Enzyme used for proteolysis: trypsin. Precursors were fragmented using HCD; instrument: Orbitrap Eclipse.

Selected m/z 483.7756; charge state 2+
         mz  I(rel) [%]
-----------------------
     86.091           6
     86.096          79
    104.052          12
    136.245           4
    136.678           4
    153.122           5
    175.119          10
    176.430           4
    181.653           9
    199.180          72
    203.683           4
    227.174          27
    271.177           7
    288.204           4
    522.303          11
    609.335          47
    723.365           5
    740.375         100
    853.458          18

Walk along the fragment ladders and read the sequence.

The precursor's neutral mass is 965.537 Da, given m/z 483.7756 and charge 2+.

y series, reading in from the C-terminus, initial value water plus a proton (19.018):
y1 175.119: +156.101 = R
y2 288.204: +113.085 = L/I
y4 522.303: +234.099 = a gap that could be A + Y, or F + S, or H + P
y5 609.335: +87.032 = S
y6 740.375: +131.040 = M
y7 853.458: +113.083 = L/I
Last y -> MH+ (whole peptide): 113.09 = L/I

These steps get as far as LLMS[gap 234.099]LR, leaving the gaps open. L stands for leucine or isoleucine, which have the same mass.

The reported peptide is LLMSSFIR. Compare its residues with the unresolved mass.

234.099 Da is SF, whose residues add up to 234.100.
Calculated mass 965.537 Da; observed 965.537 Da.

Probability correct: 99%
Labelled peaks: {"immonium L/I": 86.10, "immonium M": 104.05, "y1": 175.12, "a2": 199.18, "b2": 227.17, "y2-NH3": 271.18, "y2": 288.20, "y4": 522.30, "y5": 609.34, "y6": 740.38, "y7": 853.46}